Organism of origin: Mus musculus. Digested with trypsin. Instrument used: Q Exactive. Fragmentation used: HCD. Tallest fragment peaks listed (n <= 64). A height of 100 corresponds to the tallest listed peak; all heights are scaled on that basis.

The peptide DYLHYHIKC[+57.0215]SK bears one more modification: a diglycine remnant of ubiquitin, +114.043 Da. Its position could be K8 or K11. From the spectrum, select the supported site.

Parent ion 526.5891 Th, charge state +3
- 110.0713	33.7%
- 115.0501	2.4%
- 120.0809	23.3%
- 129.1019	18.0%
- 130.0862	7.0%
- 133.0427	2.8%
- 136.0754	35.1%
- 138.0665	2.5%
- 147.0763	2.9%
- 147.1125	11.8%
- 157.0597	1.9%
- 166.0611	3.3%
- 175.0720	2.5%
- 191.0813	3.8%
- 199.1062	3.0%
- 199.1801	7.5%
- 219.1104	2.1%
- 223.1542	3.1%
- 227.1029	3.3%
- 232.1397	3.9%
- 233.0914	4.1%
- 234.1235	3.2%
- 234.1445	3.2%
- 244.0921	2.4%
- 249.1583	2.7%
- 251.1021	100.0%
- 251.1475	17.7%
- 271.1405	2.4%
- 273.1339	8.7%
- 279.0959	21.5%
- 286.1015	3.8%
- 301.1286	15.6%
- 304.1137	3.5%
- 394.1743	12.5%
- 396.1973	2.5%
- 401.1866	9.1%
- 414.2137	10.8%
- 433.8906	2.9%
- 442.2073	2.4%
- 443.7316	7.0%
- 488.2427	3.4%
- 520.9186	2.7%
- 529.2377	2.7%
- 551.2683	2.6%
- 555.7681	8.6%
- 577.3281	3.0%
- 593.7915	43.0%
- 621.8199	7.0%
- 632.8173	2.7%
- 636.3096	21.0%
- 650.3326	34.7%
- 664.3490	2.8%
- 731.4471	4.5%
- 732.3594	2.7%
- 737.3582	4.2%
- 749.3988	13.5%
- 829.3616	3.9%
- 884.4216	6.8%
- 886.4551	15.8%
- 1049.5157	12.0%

The modification resides on K8; written in full, DYLHYHIK[+114.0429]C[+57.0215]SK. K8, not K11, is consistent with y1 at 147.1125, y2 at 234.1445 and y3 at 394.1743.

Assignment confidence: 99%
Matched peaks:
- y1, 147.1125
- y2, 234.1445
- y3, 394.1743
- y4, 636.3096
- y5, 749.3988
- y6, 886.4551
- y6 2+, 443.7316
- y7, 1049.5157
- y8 2+, 593.7915
- y8 3+, 396.1973
- y9 2+, 650.3326
- y9 3+, 433.8906
- y10 3+, 488.2427
- b2, 279.0959
- b4, 529.2377
- b6, 829.3616
- y1-H2O, 129.1019
- y1-NH3, 130.0862
- a2, 251.1021
- LH-CO internal, 223.1542
- LH internal, 251.1475
- HY-CO internal, 273.1339
- HY internal, 301.1286
- YLH internal, 414.2137
- LHYH internal, 551.2683
- immonium H, 110.0713
- immonium C(cam), 133.0427
- immonium Y, 136.0754